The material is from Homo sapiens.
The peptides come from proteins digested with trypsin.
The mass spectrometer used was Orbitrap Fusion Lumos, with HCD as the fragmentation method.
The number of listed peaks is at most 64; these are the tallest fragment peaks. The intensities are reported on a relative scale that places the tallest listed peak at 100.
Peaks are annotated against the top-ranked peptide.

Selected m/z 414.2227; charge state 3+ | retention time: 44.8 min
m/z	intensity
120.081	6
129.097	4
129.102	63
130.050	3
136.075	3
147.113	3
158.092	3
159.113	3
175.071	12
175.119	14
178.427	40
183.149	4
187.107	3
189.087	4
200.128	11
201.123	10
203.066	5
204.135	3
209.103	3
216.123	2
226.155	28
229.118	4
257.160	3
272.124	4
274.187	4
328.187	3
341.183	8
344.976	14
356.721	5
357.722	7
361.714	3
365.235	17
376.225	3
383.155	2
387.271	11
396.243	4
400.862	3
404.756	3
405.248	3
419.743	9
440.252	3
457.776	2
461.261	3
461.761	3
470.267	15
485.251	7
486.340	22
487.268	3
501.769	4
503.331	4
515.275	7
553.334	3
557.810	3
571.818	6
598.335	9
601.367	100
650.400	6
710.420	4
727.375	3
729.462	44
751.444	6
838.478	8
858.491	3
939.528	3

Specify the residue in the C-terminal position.
Arginine [R].

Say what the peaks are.
mz,ion
175.12,y_1
503.33,y_4
650.40,y_5
751.44,y_6
376.23,y_6²⁺
838.48,y_7
419.74,y_7²⁺
939.53,y_8
470.27,y_8²⁺
203.07,b_2
158.09,y_1-NH3
461.26,y_8-H2O²⁺
175.07,a_2
120.08,imm(F)
461.76,y_8-H2O²⁺ 13C

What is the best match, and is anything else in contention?
DSVTSTFSKLR, probability 0.99